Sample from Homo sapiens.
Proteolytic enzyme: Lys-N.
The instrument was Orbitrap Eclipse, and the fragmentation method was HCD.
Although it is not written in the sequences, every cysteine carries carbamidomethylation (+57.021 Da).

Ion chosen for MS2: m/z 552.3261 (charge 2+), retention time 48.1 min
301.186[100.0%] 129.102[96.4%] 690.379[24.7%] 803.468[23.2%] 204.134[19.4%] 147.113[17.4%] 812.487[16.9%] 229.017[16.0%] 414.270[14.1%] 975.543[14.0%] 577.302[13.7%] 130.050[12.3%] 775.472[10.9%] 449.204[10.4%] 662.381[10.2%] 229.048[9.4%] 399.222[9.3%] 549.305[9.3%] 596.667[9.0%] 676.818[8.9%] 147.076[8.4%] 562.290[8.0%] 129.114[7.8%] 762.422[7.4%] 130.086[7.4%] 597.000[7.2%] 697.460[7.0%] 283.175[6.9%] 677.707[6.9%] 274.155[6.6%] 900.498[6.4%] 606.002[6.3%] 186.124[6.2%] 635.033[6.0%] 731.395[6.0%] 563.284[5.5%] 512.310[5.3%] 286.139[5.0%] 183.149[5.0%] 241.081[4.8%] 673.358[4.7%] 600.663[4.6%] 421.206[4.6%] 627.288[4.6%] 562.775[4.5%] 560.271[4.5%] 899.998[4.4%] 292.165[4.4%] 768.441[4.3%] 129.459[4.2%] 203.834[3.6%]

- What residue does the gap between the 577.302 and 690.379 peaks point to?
  The residue matching the gap of 113.077 is leucine or isoleucine (L/I), residue mass 113.084.

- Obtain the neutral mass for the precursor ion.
  1102.638 Da, found by subtracting 1.00728 from the m/z and multiplying the difference by 2.

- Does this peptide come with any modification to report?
  None.

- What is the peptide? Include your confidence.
  * KYDGIILPGK (secure)

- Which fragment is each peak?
  301.19 y3, 129.10 y1-H2O, 690.38 b6, 803.47 b7, 204.13 y2, 147.11 y1, 812.49 y8, 414.27 y4, 975.54 y9, 577.30 b5, 775.47 a7, 449.20 internal YDGI, 662.38 a6, 399.22 internal DGII, 549.31 a5, 130.09 y1-NH3, 697.46 y7, 283.18 y3-H2O, 274.16 b2-H2O, 186.12 y2-H2O, 286.14 internal DGI, 673.36 b6-NH3, 560.27 b5-NH3, 292.17 b2